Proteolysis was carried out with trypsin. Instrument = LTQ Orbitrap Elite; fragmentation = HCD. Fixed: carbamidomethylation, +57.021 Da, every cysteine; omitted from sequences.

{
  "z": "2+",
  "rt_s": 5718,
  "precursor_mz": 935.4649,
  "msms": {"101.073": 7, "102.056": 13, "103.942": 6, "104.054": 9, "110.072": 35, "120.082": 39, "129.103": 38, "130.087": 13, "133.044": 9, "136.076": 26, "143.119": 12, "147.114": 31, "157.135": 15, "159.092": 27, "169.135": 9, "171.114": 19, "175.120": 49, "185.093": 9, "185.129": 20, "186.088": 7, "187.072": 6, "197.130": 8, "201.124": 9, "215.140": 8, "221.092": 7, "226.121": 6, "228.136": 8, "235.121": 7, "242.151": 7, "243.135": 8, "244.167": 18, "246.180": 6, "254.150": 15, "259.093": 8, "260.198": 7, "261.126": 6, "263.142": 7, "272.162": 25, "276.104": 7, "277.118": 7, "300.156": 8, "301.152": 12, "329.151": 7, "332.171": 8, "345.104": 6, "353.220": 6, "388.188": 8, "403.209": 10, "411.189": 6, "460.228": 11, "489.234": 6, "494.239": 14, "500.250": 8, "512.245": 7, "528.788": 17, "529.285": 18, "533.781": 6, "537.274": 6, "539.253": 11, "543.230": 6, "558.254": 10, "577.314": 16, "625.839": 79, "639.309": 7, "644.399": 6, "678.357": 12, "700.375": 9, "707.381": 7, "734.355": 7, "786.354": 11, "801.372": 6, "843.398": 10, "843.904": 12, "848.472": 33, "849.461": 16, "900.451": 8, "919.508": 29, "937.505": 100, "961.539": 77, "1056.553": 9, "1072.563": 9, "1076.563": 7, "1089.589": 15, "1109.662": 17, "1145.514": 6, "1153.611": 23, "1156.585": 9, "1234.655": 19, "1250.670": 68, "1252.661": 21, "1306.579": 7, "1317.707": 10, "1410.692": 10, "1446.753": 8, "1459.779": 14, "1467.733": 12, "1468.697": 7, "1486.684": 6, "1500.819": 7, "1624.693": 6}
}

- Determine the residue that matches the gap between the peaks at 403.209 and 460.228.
  Delta = 57.019; match: glycine (G) (residue mass 57.021).

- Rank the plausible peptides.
  ALSMGCPPHAGLALGFDR - 0.99

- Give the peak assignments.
  625.84: y12^2
1250.67: y12
175.12: y1
120.08: immonium F
110.07: immonium H
848.47: y8
919.51: y9
272.16: b3
1153.61: y11
185.13: b2
244.17: a3
529.29: y10^2 iso1
528.79: y10^2
577.31: y11^2
157.14: a2
254.15: b3-H2O
494.24: y4
843.90: y16^2 iso1
678.36: y6
1467.73: y14
460.23: b5
403.21: b4
1410.69: y13
843.40: y16^2
1056.55: y10
133.04: immonium C(cam)
104.05: immonium M
332.17: PPH internal
242.15: AGL internal
734.36: y14^2
276.10: SMG internal